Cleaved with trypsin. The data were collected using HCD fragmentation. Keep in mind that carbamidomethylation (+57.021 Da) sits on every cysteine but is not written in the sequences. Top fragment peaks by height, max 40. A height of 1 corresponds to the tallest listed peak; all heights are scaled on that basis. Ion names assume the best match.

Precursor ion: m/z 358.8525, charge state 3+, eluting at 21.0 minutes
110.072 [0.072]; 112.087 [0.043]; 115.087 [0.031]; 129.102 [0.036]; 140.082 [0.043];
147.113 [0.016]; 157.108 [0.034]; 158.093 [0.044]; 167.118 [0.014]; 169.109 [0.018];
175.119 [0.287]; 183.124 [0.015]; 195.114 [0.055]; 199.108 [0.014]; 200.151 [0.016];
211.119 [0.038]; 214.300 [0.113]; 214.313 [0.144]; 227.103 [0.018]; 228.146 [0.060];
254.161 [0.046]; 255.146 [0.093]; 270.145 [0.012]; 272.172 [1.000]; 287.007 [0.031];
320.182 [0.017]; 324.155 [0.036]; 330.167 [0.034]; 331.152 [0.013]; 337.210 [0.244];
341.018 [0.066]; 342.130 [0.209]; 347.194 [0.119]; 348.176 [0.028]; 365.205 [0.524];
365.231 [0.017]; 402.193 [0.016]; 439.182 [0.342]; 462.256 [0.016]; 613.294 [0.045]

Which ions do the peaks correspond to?
  175.12 y1 +R
  272.17 y2 +P
  613.29 y5 +PED
  228.15 b2 +RA
  365.21 b3 +H
  462.26 b4 +P
  402.19 b7^2+ +PED
  157.11 y1-18
  158.09 y1-17
  254.16 y2-18
  255.15 y2-17
  211.12 b2-17
  347.19 b3-18
  348.18 b3-17
  200.15 a2
  337.21 a3
  167.12 int. PP-28
  195.11 int. PP
  199.11 int. PE-28
  227.10 int. PE
  324.16 int. PPE
  342.13 int. PED
  439.18 int. PPED
  110.07 imm H
  112.09 imm R-17

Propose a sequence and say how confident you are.
RAHPPEDPR (confidence 0.99)

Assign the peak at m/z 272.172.
The signal at m/z 272.172 is annotated y2: the last 2 residues (PR), charge 1+.

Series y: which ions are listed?
y1, y2 and y5.

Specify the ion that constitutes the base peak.
The annotation at m/z 272.172 is y2, which stands for the last 2 residues (PR), charge 1+.